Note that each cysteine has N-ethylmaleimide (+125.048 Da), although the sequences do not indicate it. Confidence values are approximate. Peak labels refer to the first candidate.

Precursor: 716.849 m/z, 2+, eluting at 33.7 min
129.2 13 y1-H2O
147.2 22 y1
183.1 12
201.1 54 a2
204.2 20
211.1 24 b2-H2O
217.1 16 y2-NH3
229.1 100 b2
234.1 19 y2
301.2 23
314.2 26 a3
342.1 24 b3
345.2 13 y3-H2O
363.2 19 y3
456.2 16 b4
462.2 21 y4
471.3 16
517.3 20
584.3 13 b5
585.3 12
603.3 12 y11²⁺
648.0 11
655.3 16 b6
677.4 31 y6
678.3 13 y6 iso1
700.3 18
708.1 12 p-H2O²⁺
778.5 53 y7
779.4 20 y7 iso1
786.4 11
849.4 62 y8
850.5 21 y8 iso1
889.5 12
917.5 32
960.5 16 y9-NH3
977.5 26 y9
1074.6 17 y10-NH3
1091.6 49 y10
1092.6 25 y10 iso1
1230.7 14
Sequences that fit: {"[Acetyl]-DALNQATSQVESK": "probable, 85%", "anything else": "unlikely, 15%"}
Modified residues: acetylation on the N-terminus
Chemical formula: C58H97N17O25
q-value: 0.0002

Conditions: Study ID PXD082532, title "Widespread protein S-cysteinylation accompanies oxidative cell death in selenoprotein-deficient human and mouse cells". The study covers Homo sapiens and Mus musculus. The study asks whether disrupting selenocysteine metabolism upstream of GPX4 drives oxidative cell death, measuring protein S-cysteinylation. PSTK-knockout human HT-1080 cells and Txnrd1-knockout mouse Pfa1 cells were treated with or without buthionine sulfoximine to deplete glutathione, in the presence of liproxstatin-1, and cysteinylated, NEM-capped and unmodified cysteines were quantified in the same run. Digested with trypsin. These are HCD spectra acquired on Orbitrap Fusion Lumos. Fragment masses are of low resolution, good to about 0.5 m/z.